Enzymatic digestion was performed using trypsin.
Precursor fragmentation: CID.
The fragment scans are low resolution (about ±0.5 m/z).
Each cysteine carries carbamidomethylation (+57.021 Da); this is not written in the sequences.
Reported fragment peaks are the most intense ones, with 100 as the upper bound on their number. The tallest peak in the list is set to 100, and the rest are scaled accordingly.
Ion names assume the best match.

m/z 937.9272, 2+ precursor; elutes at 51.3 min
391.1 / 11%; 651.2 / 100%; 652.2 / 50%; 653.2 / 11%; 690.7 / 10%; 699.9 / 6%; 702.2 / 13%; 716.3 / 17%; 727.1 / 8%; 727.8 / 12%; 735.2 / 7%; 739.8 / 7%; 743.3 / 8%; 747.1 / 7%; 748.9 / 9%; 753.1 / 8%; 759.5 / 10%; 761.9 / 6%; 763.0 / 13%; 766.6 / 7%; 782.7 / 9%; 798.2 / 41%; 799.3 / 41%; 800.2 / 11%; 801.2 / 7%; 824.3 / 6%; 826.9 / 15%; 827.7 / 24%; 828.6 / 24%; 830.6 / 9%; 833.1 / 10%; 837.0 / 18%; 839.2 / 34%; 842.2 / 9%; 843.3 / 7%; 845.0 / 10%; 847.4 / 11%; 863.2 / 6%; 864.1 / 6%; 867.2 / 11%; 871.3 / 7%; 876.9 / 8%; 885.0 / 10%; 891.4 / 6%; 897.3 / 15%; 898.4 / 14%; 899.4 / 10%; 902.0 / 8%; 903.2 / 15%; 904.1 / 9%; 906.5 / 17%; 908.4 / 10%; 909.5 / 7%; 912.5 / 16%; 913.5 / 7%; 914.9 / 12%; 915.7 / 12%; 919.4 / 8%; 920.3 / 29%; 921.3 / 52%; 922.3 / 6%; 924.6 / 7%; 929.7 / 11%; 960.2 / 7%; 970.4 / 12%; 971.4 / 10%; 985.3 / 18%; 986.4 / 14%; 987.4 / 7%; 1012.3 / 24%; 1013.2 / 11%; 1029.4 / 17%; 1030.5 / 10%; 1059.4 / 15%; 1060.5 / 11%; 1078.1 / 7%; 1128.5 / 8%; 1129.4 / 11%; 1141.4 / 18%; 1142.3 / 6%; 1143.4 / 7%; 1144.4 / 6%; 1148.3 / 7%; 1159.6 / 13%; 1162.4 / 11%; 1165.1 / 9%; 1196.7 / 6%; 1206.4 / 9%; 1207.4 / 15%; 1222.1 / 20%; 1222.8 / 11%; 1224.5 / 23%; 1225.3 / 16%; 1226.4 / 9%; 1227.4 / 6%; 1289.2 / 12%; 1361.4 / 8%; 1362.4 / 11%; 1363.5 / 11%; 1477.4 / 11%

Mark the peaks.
[(391.1, "y3+"), (651.2, "y5+"), (652.2, "y5+ M+1"), (716.3, "b7-H2O+"), (798.2, "y6+"), (839.2, "y14++"), (863.2, "b8+"), (897.3, "y7+"), (1012.3, "y8+"), (1013.2, "y8+ M+1"), (1059.4, "b10-H2O+"), (1060.5, "b10-H2O+ M+1"), (1141.4, "y9+"), (1142.3, "y9+ M+1"), (1206.4, "b11-H2O+"), (1224.5, "b11+"), (1225.3, "b11+ M+1"), (1361.4, "y11+")]

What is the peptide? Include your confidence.
VVSIDGYEDVM(+15.99)PYSER
Match probability: 99%